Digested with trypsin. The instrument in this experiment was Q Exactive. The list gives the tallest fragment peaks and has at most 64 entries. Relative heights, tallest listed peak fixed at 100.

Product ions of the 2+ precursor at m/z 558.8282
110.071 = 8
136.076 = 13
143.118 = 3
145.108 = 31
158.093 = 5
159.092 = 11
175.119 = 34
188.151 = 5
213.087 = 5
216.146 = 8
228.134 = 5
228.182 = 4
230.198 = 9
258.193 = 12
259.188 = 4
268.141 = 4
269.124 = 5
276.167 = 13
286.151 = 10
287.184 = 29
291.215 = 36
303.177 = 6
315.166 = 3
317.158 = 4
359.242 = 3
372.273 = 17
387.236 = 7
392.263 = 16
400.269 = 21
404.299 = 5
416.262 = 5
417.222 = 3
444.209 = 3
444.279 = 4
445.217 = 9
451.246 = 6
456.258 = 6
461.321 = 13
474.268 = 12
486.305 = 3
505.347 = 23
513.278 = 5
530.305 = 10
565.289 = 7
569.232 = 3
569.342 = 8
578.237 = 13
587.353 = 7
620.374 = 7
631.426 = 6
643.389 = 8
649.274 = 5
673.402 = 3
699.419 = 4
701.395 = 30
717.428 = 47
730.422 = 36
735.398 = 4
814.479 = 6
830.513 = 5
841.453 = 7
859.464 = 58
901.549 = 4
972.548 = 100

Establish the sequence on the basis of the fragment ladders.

Precursor m/z 558.8282 at 2+ works out to 1115.642 Da neutral mass.

y series from the C-terminal end, starting value H2O + H+ (19.018):
y1 175.119: +156.101 = R
y2 303.177: +128.058 = Q
y3 416.262: +113.085 = L/I
y4 530.305: +114.043 = N
y5 643.389: +113.084 = L/I
y6 730.422: +87.033 = S
y7 859.464: +129.042 = E
Delta mass, final y ion to intact peptide (MH+): 257.19 = L/I with the terminal +144.10

b ions in order from the N-terminus, measured from a proton (1.007):
b1 258.193: +257.186 = L/I with the terminal +144.10
b2 387.236: +129.043 = E
b3 474.268: +87.032 = S
b4 587.353: +113.085 = L/I
b5 701.395: +114.042 = N
b6 814.479: +113.084 = L/I
Final b -> MH+ less water: 284.16 = a gap consistent with Q + R

The matched peptide is (itraq4)-LESLNIQR, calculated mass 1115.642 Da. The ladders do not distinguish L from I.

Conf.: 0.99
Fragment annotation: 175.119: y1 | 303.177: y2 | 416.262: y3 | 530.305: y4 | 643.389: y5 | 730.422: y6 | 859.464: y7 | 258.193: b1 | 387.236: b2 | 474.268: b3 | 587.353: b4 | 701.395: b5 | 814.479: b6 | 158.093: y1-NH3 | 286.151: y2-NH3 | 513.278: y4-NH3 | 841.453: y7-H2O | 456.258: b3-H2O | 569.342: b4-H2O | 230.198: a1 | 359.242: a2 | 673.402: a5 | 315.166: internal SLN | 444.209: internal ESLN | 145.108: intact tag